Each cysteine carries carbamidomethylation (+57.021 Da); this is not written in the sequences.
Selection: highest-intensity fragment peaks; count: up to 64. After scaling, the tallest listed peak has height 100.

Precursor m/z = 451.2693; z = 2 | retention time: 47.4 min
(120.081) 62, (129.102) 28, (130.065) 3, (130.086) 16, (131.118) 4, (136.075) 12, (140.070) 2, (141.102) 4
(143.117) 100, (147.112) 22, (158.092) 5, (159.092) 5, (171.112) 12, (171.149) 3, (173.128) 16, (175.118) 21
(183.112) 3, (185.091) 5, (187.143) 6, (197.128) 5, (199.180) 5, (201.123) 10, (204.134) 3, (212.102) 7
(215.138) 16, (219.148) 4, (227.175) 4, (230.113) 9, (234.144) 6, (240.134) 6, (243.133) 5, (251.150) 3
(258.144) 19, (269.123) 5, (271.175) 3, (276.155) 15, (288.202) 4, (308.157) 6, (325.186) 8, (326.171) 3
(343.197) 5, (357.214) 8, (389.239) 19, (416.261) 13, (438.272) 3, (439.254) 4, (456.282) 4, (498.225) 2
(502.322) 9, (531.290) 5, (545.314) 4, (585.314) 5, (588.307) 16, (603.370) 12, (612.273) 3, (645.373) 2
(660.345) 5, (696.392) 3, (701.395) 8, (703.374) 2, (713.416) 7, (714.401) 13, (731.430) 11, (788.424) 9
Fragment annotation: 129.102 -> y1-H2O+ | 130.086 -> y1-NH3+ | 143.117 -> a2+ | 147.112 -> y1+ | 171.112 -> b2+ | 187.143 -> TL-CO internal | 197.128 -> TL-H2O internal | 199.180 -> LL-CO internal | 212.102 -> QT-H2O internal | 215.138 -> TL internal | 227.175 -> LL internal | 230.113 -> QT internal | 243.133 -> LE internal | 258.144 -> y2-H2O+ | 271.175 -> a3+ | 276.155 -> y2+ | 325.186 -> IQT-H2O internal | 343.197 -> IQT internal | 357.214 -> y6-H2O++ | 389.239 -> y3+ | 456.282 -> IQTL internal | 502.322 -> y4+ | 603.370 -> y5+ | 713.416 -> y6-H2O+ | 714.401 -> y6-NH3+ | 731.430 -> y6+
Shortlist:
1. GIQTLLEK, probability 0.99
Modified residues: none | Chemical formula: C40H72N10O13 | Mass error: -4.4 ppm | Bonds covered: 6 of 7 | Species: Mus musculus

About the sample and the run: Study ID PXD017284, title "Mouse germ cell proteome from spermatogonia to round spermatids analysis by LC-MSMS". The origin of the sample is Mus musculus. The proteins underwent trypsin digestion. Which instrument and fragmentation? Q Exactive HF and HCD.